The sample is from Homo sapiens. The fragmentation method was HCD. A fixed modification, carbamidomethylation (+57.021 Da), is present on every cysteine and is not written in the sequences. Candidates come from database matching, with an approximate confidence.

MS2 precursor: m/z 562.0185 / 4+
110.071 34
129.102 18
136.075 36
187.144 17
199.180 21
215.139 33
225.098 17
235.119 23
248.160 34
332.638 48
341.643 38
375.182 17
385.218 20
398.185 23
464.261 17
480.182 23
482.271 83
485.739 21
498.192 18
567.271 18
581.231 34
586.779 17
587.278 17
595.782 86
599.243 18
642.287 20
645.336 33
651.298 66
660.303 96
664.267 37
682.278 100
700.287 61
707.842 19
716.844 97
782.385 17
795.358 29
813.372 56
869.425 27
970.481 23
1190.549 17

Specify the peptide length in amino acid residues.
Residues: 20.

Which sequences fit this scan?
HSEGSTTLLEGYTSHYPHTK (prob. 99%)

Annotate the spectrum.
immonium H at 110.071 | y1-H2O at 129.102 | immonium Y at 136.075 | TL-CO internal at 187.144 | TL internal at 215.139 | b2 at 225.098 | PH internal at 235.119 | y2 at 248.160 | b7-H2O++ at 341.643 | y3 at 385.218 | b8-H2O++ at 398.185 | y4-H2O at 464.261 | b5-H2O at 480.182 | y4 at 482.271 | y8++ at 485.739 | b5 at 498.192 | y9++ at 567.271 | b6-H2O at 581.231 | y10-H2O++ at 586.779 | y10-H2O++ isotope at 587.278 | y10++ at 595.782 | b6 at 599.243 | y5 at 645.336 | y11-H2O++ at 651.298 | y11++ at 660.303 | b7-H2O at 682.278 | b7 at 700.287 | y12-H2O++ at 707.842 | y12++ at 716.844 | b8-H2O at 795.358 | b8 at 813.372 | y7 at 869.425 | y10 at 1190.549